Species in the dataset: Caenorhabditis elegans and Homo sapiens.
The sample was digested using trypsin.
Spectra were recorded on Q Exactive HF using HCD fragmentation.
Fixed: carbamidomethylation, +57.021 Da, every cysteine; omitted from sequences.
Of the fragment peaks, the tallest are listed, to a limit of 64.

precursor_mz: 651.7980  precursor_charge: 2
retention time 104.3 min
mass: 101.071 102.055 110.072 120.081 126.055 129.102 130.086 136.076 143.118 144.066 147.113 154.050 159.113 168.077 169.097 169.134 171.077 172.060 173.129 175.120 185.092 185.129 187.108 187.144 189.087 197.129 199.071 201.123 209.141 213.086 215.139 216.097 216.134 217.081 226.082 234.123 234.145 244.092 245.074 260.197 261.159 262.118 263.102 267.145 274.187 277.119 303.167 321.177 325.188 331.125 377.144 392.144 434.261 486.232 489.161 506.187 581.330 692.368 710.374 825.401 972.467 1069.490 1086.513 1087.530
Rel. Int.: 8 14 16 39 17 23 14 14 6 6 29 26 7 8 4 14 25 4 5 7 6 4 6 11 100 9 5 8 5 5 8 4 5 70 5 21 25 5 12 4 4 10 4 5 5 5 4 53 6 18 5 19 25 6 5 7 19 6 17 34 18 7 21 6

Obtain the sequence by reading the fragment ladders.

For precursor m/z 651.7980 and charge 2+: neutral mass 1301.581 Da.

y ladder as read from the C-terminus, with water plus a proton (19.018) as the base:
y1 147.113: +128.095 = K
y2 234.145: +87.032 = S
y3 321.177: +87.032 = S
y4 434.261: +113.084 = L/I
y5 581.330: +147.069 = F
y6 710.374: +129.044 = E
y7 825.401: +115.027 = D
y8 972.467: +147.066 = F
y9 1086.513: +114.046 = N
Beyond the last y ion, up to the whole peptide (MH+): 216.08 = perhaps D + T, or E + S (order unknown)

Here is the b series, read from the N-terminus and starting from a proton (1.007):
b2 217.081: +216.074 = perhaps D + T, or E + S (order unknown)
b3 331.125: +114.044 = N

Partial sequence: [gap 216.074]NFDEFLSSK. Each L may be isoleucine.

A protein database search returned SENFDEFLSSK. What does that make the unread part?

SE weighs 216.075, for the gap of 216.074.
Calculated mass 1301.578 Da; observed 1301.581 Da.

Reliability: 99%
Peak labels: y1 (147.11), y2 (234.15), y3 (321.18), y4 (434.26), y5 (581.33), y6 (710.37), y7 (825.40), y8 (972.47), y9 (1086.51), b2 (217.08), b3 (331.13), y1-H2O (129.10), y1-NH3 (130.09), y2-H2O (216.13), y3-H2O (303.17), y6-H2O (692.37), y9-NH3 (1069.49), b2-H2O (199.07), a2 (189.09), LS-CO internal (173.13), LS internal (201.12), EN-CO internal (216.10), EN-H2O internal (226.08), NF-CO internal (234.12), EN internal (244.09), FL internal (261.16), NF internal (262.12), FD internal (263.10), EF internal (277.12), NFD internal (377.14), FDE internal (392.14), ENFD internal (506.19), imm E (102.06), imm F (120.08)